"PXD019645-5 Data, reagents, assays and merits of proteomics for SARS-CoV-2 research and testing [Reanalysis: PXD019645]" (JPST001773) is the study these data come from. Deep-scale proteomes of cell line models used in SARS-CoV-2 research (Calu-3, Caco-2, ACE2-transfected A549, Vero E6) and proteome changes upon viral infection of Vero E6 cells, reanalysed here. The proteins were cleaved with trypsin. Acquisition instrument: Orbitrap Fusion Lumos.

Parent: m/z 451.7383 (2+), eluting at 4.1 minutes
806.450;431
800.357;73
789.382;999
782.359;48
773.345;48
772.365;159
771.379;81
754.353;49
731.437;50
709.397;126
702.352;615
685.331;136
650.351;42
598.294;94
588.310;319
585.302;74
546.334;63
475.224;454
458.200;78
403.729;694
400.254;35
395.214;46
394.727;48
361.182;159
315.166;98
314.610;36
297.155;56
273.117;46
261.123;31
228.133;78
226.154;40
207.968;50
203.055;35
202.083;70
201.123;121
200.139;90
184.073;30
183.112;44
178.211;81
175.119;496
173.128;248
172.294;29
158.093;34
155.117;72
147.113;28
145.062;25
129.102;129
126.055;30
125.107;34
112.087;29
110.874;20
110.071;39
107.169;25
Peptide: LSNLNADR
Assignment confidence: firm
Modified residues: none; Formula: C36H63N13O14; Monoisotopic mass: 901.4617 Da; Mass error: +0.3 ppm; Matched intensity: 61%; Bonds covered: 6 of 7; Precursor neutral mass: 901.462 Da; Order not fixed by the main ion series: A6-D7
Identified fragments:
- imm(R-NH3), 112.087
- y1-NH3, 158.093
- a2, 173.128
- y1, 175.119
- b2-H2O, 183.112
- SN-H2O internal, 184.073
- NL-CO internal, 200.139
- b2, 201.123
- SN internal, 202.083
- NL internal, 228.133
- y2-NH3, 273.117
- b3-H2O, 297.155
- b3, 315.166
- y3, 361.182
- y4-NH3, 458.200
- y4, 475.224
- y5, 588.310
- y6-NH3, 685.331
- y6, 702.352
- y7-H2O, 771.379
- y7, 789.382